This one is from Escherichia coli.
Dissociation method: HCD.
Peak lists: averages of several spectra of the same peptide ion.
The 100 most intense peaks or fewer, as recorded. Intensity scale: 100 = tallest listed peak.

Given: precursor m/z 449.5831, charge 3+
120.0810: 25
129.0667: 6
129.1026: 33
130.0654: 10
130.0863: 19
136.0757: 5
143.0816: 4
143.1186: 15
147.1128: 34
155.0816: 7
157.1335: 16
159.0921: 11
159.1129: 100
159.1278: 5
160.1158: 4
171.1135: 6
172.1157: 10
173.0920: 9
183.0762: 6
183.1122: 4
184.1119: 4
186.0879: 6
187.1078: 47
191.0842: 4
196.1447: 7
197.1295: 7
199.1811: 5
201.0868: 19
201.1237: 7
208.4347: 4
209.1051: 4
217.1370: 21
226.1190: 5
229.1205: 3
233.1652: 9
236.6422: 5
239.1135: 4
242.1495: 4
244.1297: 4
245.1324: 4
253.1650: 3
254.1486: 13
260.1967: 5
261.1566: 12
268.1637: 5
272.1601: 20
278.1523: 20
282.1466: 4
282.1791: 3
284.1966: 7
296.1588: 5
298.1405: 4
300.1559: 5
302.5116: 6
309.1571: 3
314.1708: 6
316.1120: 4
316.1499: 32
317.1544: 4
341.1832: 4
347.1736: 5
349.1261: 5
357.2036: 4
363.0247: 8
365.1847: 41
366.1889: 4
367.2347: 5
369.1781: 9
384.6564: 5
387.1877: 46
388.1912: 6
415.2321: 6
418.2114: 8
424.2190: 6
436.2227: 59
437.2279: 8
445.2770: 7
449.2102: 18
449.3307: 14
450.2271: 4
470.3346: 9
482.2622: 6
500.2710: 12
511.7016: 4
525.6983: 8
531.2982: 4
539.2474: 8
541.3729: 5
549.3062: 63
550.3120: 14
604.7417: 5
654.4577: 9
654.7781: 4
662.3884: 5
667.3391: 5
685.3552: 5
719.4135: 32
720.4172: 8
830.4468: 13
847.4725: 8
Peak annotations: y1 at 147.1128 | y2 at 278.1523 | y3 at 365.1847 | y4 at 436.2227 | y5 at 549.3062 | y6 at 662.3884 | y7 at 719.4135 | y8 at 847.4725 | b2 at 187.1078 | b3 at 316.1499 | b4 at 387.1877 | b5 at 500.2710 | b7 at 685.3552 | y1-18 at 129.1026 | y1-17 at 130.0863 | y3-18 at 347.1736 | y4-18 at 418.2114 | y5-18 at 531.2982 | y8-17 at 830.4468 | y8-18^2 at 415.2321 | b3-18 at 298.1405 | b4-18 at 369.1781 | b5-18 at 482.2622 | b7-18 at 667.3391 | a2 at 159.1129 | internal-GI-28 at 143.1186 | internal-GI at 171.1135 | internal-EA-28 at 173.0920 | internal-EA-18 at 183.0762 | internal-QG at 186.0879 | internal-EA at 201.0868 | internal-VE-28 at 201.1237 | internal-VE at 229.1205 | internal-IQ at 242.1495 | internal-IAS-18 at 254.1486 | internal-IAS at 272.1601 | internal-VEA-18 at 282.1466 | internal-GII at 284.1966 | internal-EAI-18 at 296.1588 | internal-VEA at 300.1559 | internal-EAI at 314.1708 | a2 isotope at 160.1158 | b3 isotope at 317.1544 | y3 isotope at 366.1889 | b4 isotope at 388.1912 | y4 isotope at 437.2279 | y5 isotope at 550.3120 | y7 isotope at 720.4172
Proposed peptide: SVEAIQGIIASMK (0.99)
Modifications: none | Chemical formula: C58H103N15O19S | Monoisotopic mass: 1345.7275 Da | Bonds covered: 11 of 12 | Organism: Escherichia coli | Stretches of unproven order: S1-V2